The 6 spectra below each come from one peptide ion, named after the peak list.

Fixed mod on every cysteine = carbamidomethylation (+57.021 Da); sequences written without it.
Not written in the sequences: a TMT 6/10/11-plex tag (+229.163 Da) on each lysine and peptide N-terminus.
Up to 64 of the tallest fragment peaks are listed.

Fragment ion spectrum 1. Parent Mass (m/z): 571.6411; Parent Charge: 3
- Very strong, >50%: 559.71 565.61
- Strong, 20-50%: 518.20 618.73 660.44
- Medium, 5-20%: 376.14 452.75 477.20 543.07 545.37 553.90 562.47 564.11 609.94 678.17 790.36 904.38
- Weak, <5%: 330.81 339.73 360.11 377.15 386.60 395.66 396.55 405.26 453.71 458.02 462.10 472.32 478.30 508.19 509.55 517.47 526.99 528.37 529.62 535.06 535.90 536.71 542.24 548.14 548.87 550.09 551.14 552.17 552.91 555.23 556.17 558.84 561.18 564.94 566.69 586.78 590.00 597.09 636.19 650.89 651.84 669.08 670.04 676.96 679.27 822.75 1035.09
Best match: SLCSLNMNSTK
Probability: 99%
Formula: C65[13C]8H127N17[15N]2O23S2
Species: Mus musculus
Order taken from the database: S1-C3, S4-L5
Peaks accounted for:
m/z 376.14: y1
m/z 477.20: y2
m/z 564.11: y3
m/z 678.17: y4
m/z 405.26: y5++
m/z 462.10: y6++
m/z 562.47: y8++
m/z 790.36: b5
m/z 395.66: b5++
m/z 904.38: b6
m/z 452.75: b6++
m/z 518.20: b7++
m/z 618.73: b9++
m/z 386.60: b5-H2O++
m/z 660.44: b10-H2O++
m/z 565.61: precursor-H2O+++
m/z 377.15: y1 M+1
m/z 478.30: y2 M+1
m/z 564.94: y3 M+1
m/z 679.27: y4 M+1

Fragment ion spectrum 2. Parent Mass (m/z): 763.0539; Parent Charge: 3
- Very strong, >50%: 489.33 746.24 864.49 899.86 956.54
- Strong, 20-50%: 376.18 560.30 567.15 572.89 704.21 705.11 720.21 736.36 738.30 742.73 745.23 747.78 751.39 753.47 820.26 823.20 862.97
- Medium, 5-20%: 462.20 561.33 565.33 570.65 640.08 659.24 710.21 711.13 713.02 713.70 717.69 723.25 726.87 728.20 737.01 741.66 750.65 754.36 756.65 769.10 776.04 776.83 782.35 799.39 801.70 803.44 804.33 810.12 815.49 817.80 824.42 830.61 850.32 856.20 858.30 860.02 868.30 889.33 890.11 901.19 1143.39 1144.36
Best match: TGYAFVDCPDEGWALK
Probability: 99%
Formula: C99[13C]8H157N21[15N]2O30S
Species: Mus musculus
Order taken from the database: T1-V6, D7-C8, P9-E11
Peaks accounted for:
m/z 376.18: y1
m/z 489.33: y2
m/z 560.30: y3
m/z 746.24: y4
m/z 803.44: y5
m/z 572.89: y8++
m/z 710.21: y10++
m/z 868.30: b6
m/z 1143.39: b8
m/z 742.73: b11++
m/z 864.49: b13++
m/z 899.86: b14++
m/z 956.54: b15++
m/z 561.33: y3 M+1
m/z 804.33: y5 M+1
m/z 1144.36: b8 M+1

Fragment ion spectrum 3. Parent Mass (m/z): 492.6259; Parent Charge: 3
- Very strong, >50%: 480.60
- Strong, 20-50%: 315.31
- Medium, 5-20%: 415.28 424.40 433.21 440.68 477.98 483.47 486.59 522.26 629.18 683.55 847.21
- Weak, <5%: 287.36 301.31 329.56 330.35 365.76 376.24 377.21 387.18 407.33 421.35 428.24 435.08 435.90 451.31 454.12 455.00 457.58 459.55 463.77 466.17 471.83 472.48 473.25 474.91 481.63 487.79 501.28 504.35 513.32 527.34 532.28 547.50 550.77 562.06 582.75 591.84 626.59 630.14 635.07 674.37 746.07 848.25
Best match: GAGFPSTPVGK
Probability: 99%
Formula: C62[13C]8H112N14[15N]2O18
Species: Mus musculus
Order taken from the database: G1-S6, P8-V9
Peaks accounted for:
m/z 376.24: y1
m/z 433.21: y2
m/z 629.18: y4
m/z 315.31: y4++
m/z 365.76: y5++
m/z 847.21: b7
m/z 424.40: b7++
m/z 387.18: a3
m/z 522.26: b9++ or y8-H2O++
m/z 486.59: precursor-H2O+++
m/z 630.14: y4 M+1
m/z 848.25: b7 M+1

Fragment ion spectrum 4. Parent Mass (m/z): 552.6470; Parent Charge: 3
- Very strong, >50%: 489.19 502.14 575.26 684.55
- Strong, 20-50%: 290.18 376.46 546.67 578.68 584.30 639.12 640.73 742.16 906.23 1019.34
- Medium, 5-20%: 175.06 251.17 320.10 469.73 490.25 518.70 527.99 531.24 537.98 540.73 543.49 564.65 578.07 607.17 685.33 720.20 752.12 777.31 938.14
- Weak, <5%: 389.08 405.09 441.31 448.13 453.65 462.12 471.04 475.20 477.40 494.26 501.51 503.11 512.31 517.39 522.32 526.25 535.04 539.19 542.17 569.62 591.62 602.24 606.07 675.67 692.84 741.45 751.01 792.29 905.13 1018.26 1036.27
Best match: DQETSYTIIK
Probability: 90%
Formula: C68[13C]8H124N14[15N]2O24
Order taken from the database: D1-E3, T4-I8
Peaks accounted for:
m/z 376.46: y1
m/z 489.19: y2
m/z 602.24: b3
m/z 640.73: b9++
m/z 575.26: b8-H2O++
m/z 518.70: b7-H2O++ or y7-H2O++
m/z 527.99: y7++ or b7++
m/z 546.67: precursor-H2O+++
m/z 490.25: y2 M+1

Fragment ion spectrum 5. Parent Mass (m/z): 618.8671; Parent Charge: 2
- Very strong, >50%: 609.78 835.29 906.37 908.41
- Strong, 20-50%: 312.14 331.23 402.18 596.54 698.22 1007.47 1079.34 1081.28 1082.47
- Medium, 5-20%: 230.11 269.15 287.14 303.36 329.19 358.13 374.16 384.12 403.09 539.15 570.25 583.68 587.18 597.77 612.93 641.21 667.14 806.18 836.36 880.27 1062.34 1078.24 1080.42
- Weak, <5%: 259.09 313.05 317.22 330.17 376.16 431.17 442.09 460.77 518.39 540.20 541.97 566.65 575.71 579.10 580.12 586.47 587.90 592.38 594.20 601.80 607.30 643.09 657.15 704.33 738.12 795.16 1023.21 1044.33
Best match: TAPAAGPLPGR
Probability: 99%
Formula: C52[13C]4H94N15[15N]O15
Species: Mus musculus
Order taken from the database: P3-A4, P9-G10
Peaks accounted for:
m/z 329.19: y3
m/z 442.09: y4
m/z 539.15: y5
m/z 596.54: y6
m/z 667.14: y7
m/z 835.29: y9
m/z 906.37: y10
m/z 331.23: b1
m/z 402.18: b2
m/z 570.25: b4
m/z 641.21: b5
m/z 698.22: b6
m/z 908.41: b8
m/z 1062.34: b10
m/z 312.14: y3-NH3
m/z 384.12: b2-H2O
m/z 374.16: a2
m/z 609.78: precursor-H2O++
m/z 403.09: b2 M+1
m/z 540.20: y5 M+1
m/z 836.36: y9 M+1

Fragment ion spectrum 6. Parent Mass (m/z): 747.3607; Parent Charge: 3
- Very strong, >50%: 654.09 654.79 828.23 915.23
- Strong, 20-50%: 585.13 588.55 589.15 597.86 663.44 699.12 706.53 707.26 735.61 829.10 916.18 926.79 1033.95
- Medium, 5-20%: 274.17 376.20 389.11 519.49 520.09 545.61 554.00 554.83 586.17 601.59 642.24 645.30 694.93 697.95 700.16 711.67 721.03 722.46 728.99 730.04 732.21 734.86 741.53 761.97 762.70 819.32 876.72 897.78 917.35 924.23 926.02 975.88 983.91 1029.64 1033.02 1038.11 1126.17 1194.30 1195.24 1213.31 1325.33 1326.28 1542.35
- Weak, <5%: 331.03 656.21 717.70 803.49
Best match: ADMDQFTSSISENPVDVR
Probability: 90%
Formula: C91[13C]4H151N24[15N]O35S
Order taken from the database: A1-T7, S8-I10
Peaks accounted for:
m/z 389.11: y3
m/z 585.13: y5
m/z 699.12: y6
m/z 828.23: y7
m/z 915.23: y8
m/z 601.59: y11++
m/z 1038.11: b7
m/z 1325.33: b10
m/z 663.44: b10++
m/z 707.26: b11++
m/z 876.72: b14++
m/z 926.79: b15++
m/z 983.91: b16++
m/z 1033.95: b17++
m/z 1194.30: b9-H2O
m/z 597.86: b9-H2O++
m/z 654.09: b10-H2O++
m/z 697.95: b11-H2O++
m/z 819.32: b13-H2O++
m/z 274.17: y2 or b3++
m/z 762.70: b12-H2O++ or b12-NH3++
m/z 741.53: precursor-H2O+++
m/z 586.17: y5 M+1
m/z 700.16: y6 M+1
m/z 829.10: y7 M+1
m/z 916.18: y8 M+1
m/z 1326.28: b10 M+1

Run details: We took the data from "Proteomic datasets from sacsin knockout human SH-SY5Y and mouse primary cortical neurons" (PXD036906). In terms of species, the sample is from Mus musculus. The proteins were cleaved with trypsin. The experiment used CID for fragmentation. Fragments were measured at unit resolution, so match them within 0.5 m/z.